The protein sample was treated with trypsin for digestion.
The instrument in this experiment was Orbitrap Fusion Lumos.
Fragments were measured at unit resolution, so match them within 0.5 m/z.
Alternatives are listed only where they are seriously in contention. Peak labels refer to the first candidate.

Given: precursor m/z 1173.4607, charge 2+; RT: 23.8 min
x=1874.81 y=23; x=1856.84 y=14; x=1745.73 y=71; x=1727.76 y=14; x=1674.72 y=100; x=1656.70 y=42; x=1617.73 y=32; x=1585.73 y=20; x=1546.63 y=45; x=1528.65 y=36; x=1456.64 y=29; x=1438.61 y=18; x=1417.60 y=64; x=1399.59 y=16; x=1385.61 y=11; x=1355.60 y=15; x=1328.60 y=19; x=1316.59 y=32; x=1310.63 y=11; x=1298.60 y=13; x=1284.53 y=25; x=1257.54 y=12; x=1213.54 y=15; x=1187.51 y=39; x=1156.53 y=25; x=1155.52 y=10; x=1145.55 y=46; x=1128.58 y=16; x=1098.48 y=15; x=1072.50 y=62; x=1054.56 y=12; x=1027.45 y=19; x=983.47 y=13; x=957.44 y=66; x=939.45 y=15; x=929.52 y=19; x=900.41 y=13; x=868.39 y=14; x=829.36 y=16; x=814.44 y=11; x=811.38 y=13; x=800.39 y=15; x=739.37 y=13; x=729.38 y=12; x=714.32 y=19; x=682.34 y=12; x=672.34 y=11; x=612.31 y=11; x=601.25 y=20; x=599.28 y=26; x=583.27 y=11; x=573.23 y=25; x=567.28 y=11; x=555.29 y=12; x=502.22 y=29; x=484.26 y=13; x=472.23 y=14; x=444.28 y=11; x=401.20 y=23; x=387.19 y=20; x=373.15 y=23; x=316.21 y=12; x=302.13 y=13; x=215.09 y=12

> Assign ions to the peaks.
{"599.28": "y6", "714.32": "y7 +D", "829.36": "y8 +D", "900.41": "y9 +A", "957.44": "y10 +G", "1072.50": "y11 +D", "1187.51": "y12 +D", "1316.59": "y13 +E", "1417.60": "y14 +T", "1546.63": "y15 +E", "1617.73": "y16 +A", "1674.72": "y17 +G", "1745.73": "y18 +A", "1874.81": "y19 +E", "215.09": "b2 +VD", "401.20": "b4 +AD", "472.23": "b5 +A", "601.25": "b6 +E", "672.34": "b7 +A", "729.38": "b8 +G", "800.39": "b9 +A", "929.52": "b10 +E", "811.38": "y8-H2O", "939.45": "y10-H2O", "1054.56": "y11-H2O", "1298.60": "y13-H2O", "1399.59": "y14-H2O", "1528.65": "y15-H2O", "1656.70": "y17-H2O", "1727.76": "y18-H2O", "583.27": "b6-H2O", "573.23": "a6", "373.15": "a4 or y4-H2O", "444.28": "a5 or y5-H2O", "1856.84": "y19-H2O or a19"}

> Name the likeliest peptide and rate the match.
* VDADAEAGAETEDDGADDHATAEA, 0.99

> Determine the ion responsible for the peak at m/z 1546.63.
That peak, m/z 1546.63, is y15: the last 15 residues (ETEDDGADDHATAEA), charge 1+.

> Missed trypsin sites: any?
None present.